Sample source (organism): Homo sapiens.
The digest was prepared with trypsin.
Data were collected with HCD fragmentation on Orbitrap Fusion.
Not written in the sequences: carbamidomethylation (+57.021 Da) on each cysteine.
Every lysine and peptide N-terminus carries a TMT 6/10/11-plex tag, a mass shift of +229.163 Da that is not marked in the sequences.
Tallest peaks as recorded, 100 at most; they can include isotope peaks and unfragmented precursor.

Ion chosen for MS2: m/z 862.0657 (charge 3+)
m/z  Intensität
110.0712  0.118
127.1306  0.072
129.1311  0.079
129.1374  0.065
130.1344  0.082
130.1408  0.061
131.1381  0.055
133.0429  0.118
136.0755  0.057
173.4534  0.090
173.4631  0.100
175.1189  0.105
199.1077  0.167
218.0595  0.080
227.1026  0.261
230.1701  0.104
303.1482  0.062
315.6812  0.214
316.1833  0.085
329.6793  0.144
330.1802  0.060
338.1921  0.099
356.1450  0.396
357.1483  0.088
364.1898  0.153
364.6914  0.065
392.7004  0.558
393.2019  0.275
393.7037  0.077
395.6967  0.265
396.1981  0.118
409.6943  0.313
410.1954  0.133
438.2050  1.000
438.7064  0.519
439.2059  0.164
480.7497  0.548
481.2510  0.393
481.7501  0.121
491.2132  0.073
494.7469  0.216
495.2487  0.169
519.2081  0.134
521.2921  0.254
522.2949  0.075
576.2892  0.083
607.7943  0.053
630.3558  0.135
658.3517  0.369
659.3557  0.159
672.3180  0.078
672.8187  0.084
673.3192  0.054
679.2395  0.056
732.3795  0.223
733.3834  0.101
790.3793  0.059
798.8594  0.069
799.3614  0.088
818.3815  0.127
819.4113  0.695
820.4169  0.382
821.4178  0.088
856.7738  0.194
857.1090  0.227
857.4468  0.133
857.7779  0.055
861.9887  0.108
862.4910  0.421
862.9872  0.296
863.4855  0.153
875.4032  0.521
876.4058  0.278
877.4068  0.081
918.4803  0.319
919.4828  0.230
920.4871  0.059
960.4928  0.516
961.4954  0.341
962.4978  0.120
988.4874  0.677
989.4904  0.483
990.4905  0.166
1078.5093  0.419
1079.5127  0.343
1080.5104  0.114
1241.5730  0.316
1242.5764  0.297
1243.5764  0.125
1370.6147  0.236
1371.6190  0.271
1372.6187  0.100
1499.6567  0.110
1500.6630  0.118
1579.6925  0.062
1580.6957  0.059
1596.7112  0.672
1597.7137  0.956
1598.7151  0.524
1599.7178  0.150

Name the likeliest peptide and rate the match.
{"FGSHCGIPEEYCVSGVNTWR": "99%"}

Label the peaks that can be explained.
mz,ion
175.1189,y(1)
576.2892,y(4)
732.3795,y(6)
819.4113,y(7)
918.4803,y(8)
1078.5093,y(9)
1241.5730,y(10)
1370.6147,y(11)
1499.6567,y(12)
1596.7112,y(13)
798.8594,y(13)++
521.2921,b(3)
658.3517,b(4)
329.6793,b(4)++
818.3815,b(5)
409.6943,b(5)++
875.4032,b(6)
438.2050,b(6)++
988.4874,b(7)
494.7469,b(7)++
607.7943,b(9)++
672.3180,b(10)++
1579.6925,y(13)-NH3
630.3558,a(4)
960.4928,a(7)
199.1077,internal-PE-CO
218.0595,internal-CG
227.1026,internal-PE
356.1450,internal-PEE
519.2081,internal-PEEY
679.2395,internal-PEEYC
110.0712,imm H
133.0429,imm C(cam)
136.0755,imm Y
230.1701,intact tag
127.1306,reporter ion
129.1311,reporter ion
129.1374,reporter ion
130.1344,reporter ion
130.1408,reporter ion
131.1381,reporter ion
330.1802,b(4)++ isotope
357.1483,internal-PEE isotope
410.1954,b(5)++ isotope
438.7064,b(6)++ isotope
439.2059,b(6)++ 2nd isotope
495.2487,b(7)++ isotope
522.2949,b(3) isotope
659.3557,b(4) isotope
672.8187,b(10)++ isotope
673.3192,b(10)++ 2nd isotope
733.3834,y(6) isotope
799.3614,y(13)++ isotope
820.4169,y(7) isotope
821.4178,y(7) 2nd isotope
876.4058,b(6) isotope
877.4068,b(6) 2nd isotope
919.4828,y(8) isotope
920.4871,y(8) 2nd isotope
961.4954,a(7) isotope
962.4978,a(7) 2nd isotope
989.4904,b(7) isotope
990.4905,b(7) 2nd isotope
1079.5127,y(9) isotope
1080.5104,y(9) 2nd isotope
1242.5764,y(10) isotope
1243.5764,y(10) 2nd isotope
1371.6190,y(11) isotope
1372.6187,y(11) 2nd isotope
1500.6630,y(12) isotope
1580.6957,y(13)-NH3 isotope
1597.7137,y(13) isotope
1598.7151,y(13) 2nd isotope
1599.7178,y(13) 3rd isotope

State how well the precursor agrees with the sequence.
The calculated m/z comes out at 862.0685, for an error of -3.3 ppm.